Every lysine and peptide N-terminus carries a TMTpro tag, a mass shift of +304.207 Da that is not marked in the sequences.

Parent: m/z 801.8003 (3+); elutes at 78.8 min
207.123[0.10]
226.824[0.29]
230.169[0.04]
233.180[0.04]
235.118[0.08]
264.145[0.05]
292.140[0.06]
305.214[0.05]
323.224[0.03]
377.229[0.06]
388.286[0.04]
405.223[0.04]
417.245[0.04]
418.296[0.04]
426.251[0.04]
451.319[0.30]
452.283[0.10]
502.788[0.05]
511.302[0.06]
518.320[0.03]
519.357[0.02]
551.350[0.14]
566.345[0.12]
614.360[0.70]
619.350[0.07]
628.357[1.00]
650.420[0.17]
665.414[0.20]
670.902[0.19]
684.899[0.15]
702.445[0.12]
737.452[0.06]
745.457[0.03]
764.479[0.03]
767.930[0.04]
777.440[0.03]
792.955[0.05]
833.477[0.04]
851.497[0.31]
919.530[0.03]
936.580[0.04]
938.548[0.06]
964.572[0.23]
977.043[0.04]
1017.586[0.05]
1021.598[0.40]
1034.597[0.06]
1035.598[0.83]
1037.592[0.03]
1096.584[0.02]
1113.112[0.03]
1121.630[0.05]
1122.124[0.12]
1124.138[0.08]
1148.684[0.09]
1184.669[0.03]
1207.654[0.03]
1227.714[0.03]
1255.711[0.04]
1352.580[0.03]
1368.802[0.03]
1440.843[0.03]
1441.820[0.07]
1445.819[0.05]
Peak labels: 451.32: y(1), 566.35: y(2), 665.41: y(3), 764.48: y(4), 938.55: y(6), 1035.60: y(7), 1148.68: y(8), 452.28: b(1), 551.35: b(2), 650.42: b(3), 737.45: b(4), 851.50: b(5), 964.57: b(6), 1021.60: b(7), 1255.71: b(9), 628.36: b(9)++, 1368.80: b(10), 684.90: b(10)++, 919.53: b(15)++, 977.04: b(16)++, 1017.59: y(7)-H2O, 833.48: b(5)-H2O, 619.35: b(9)-H2O++, 767.93: b(12)-H2O++, 936.58: a(6), 1227.71: a(9), 207.12: PH-CO internal, 235.12: PH internal, 292.14: GPH internal, 405.22: IGPH internal, 305.21: tag ion
Proposed sequence: FVVSNIGPHLPSSVVDK (confidence 0.99)
Calculated monoisotopic mass: 2402.3819 Da; Intensity explained: 66%; Protein match: histidine kinase (asgA, Q6MI65); Position in protein: 342-358; Protein's organism: Bdellovibrio bacteriovorus; Observed mass: 2402.379 Da; Residues whose order the peaks leave open: P8-H9

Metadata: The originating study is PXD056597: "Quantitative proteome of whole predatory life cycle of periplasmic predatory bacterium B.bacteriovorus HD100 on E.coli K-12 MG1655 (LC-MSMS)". In terms of species, the sample is from Bdellovibrio bacteriovorus HD100. Sample details: strain: HD100 and K-12 MG1655; material: cell pellet; genotype: wild type; medium: Ca/HEPES buffer. The peptides come from proteins digested with trypsin. Mass spectrometer: Orbitrap Fusion Lumos.